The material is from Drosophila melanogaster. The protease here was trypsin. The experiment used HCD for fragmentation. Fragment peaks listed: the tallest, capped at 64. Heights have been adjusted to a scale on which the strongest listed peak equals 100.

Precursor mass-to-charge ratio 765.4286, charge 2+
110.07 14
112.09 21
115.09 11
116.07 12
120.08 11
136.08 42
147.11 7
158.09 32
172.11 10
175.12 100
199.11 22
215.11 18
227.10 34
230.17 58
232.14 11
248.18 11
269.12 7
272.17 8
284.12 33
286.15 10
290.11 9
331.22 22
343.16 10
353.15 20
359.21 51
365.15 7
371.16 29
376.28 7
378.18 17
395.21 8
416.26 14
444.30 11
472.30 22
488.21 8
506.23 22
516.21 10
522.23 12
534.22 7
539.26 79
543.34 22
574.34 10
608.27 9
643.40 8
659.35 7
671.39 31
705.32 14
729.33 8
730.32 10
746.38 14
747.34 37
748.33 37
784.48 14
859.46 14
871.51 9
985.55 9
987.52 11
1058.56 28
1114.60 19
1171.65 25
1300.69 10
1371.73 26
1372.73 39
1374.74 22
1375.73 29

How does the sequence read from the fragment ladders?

With m/z 765.4286 and charge 2+, the precursor has a neutral mass of 1528.843 Da.

Stepping through the y ions from the C-terminus, beginning from water plus a proton (19.018):
y1 175.12: +156.10 = R
y3 416.26: +241.14 = a mass that would fit L/I + Q
y ion 659.35: +243.09 = a mass that would fit D + Q, or E + N, or G + W
y ion 746.38: +87.03 = S
y ion 859.46: +113.08 = L/I
y ion 987.52: +128.06 = Q
y ion 1058.56: +71.04 = A
y ion 1171.65: +113.09 = L/I
Subtracting the last y ion from MH+: 358.20 = E with the terminal +229.16

Starting from a proton (1.007), the b series reads from the N-terminus:
b1 359.21: +358.20 = E with the terminal +229.16
b2 472.30: +113.09 = L/I
b3 543.34: +71.04 = A
b4 671.39: +128.05 = Q
b5 784.48: +113.09 = L/I
b6 871.51: +87.03 = S
b ion 985.55: +114.04 = maybe N, or G + G
b ion 1114.60: +129.05 = E
Subtract the last b ion from the whole peptide (MH+, less water): 397.24 = an unresolved gap

Result: (+229.16)-ELAQLS{114.04}E{241.14}R, incomplete where a mass is shown. Mass does not tell L from I, so L stands for either.

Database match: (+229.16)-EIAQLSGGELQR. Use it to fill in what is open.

114.04: GG, 114.043 by calculation
241.14: LQ, 241.143 by calculation
Whole peptide: calculated 1528.841 Da, measured 1528.843.

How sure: 99%
Assigned peaks: {"imm(R-NH3)": 112.09, "y1-NH3": 158.09, "y1": 175.12, "intact tag": 230.17, "y2-NH3": 286.15, "a1": 331.22, "b1": 359.21, "y3": 416.26, "a2": 444.30, "b2": 472.30, "b3": 543.34, "a4": 643.40, "y6": 659.35, "b4": 671.39, "y7": 746.38, "b5": 784.48, "y8": 859.46, "b6": 871.51, "b8": 985.55, "y9": 987.52, "y10": 1058.56, "b9": 1114.60, "y11": 1171.65}